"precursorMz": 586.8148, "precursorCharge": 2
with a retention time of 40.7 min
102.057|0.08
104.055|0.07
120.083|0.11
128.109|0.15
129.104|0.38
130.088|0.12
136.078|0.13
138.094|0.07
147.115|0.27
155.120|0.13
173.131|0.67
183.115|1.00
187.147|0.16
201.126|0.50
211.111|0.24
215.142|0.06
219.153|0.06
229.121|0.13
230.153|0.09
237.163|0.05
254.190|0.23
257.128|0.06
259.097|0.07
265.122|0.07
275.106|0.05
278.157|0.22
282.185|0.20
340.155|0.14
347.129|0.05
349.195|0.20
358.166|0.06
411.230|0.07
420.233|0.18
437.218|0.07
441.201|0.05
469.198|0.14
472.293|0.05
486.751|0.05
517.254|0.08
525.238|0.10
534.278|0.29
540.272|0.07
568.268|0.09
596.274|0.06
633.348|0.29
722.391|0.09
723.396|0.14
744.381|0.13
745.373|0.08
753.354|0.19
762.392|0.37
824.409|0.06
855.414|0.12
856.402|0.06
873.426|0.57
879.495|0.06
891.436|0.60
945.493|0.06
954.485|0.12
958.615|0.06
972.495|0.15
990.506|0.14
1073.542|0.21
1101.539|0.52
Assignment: VTVE(-18.01)EVNAAMK (85%)
Precursor mass error: +20.7 ppm
Intensity explained: 64%
Bond coverage: 10 of 10
Precursor neutral mass: 1171.615 Da
Annotation:
m/z 183.115: b2-H2O
m/z 173.131: a2
m/z 873.426: y8
m/z 201.126: b2
m/z 129.104: y1-H2O
m/z 762.392: y7
m/z 534.278: y5
m/z 633.348: y6
m/z 147.115: y1
m/z 211.111: internal VE(-18.01)
m/z 278.157: y2
m/z 1073.542: y10
m/z 282.185: b3-H2O
m/z 349.195: y3
m/z 420.233: y4
m/z 972.495: y9
m/z 340.155: internal VE(-18.01)E
m/z 744.381: y7-H2O
m/z 229.121: internal EV
m/z 130.088: y1-NH3
m/z 954.485: y9-H2O
m/z 855.414: y8-H2O
m/z 517.254: y5-NH3
m/z 102.057: immonium E
m/z 104.055: immonium M
m/z 411.230: b4
m/z 540.272: b5
m/z 437.218: y8++
m/z 856.402: y8-NH3
m/z 257.128: internal NAA
m/z 486.751: y9++
m/z 441.201: internal TVE(-18.01)E

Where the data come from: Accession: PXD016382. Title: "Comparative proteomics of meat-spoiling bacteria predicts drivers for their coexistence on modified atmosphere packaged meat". Experimental condition: material: bacterial cells; medium: meat simulation medium; time: exponential growth phase. For digestion, trypsin was used. Run on Q Exactive HF-X, fragmented with HCD.